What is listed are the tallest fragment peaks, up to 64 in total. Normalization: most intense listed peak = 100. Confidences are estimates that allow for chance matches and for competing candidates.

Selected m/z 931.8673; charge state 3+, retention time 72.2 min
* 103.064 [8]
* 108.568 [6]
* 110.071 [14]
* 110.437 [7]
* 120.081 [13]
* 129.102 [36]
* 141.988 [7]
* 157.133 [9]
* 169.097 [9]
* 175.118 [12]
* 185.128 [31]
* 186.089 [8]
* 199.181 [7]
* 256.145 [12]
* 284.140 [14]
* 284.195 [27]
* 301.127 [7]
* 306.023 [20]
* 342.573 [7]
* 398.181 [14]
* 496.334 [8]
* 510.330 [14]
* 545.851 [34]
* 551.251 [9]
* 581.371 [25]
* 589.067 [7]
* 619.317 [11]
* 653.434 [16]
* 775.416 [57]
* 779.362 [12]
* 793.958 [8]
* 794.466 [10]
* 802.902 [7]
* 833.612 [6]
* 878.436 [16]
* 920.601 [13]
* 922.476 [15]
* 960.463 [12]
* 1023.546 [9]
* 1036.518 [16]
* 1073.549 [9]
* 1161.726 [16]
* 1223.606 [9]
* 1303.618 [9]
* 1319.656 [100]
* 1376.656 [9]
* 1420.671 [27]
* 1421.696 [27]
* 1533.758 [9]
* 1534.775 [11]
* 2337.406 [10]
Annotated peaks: 175.118 -> y1; 775.416 -> y7; 922.476 -> y8; 1036.518 -> y9; 1319.656 -> y11; 185.128 -> b2; 284.195 -> b3; 653.434 -> b6; 920.601 -> b9; 510.330 -> b10++; 545.851 -> b11++; 1161.726 -> b12; 581.371 -> b12++; 157.133 -> a2; 256.145 -> int. PW-CO; 284.140 -> int. PW; 301.127 -> int. WN; 398.181 -> int. PWN; 120.081 -> imm(F)
Proposed sequence: ALVLKQPIGVAAVITPWNFPSAMITR (90%)
Modifications: none | Chemical formula: C131H213N33O32S | Theoretical neutral mass: 2792.5775 Da | Cleavages seen: 12 of 25 | Measured neutral mass: 2792.580 Da

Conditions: organism=Homo sapiens. Conditions of this sample: run type: fraction series; material: kidney cortex biopsy, pooled; fraction: gel slice 13. Proteins were proteolysed with trypsin. Recorded on Q Exactive HF.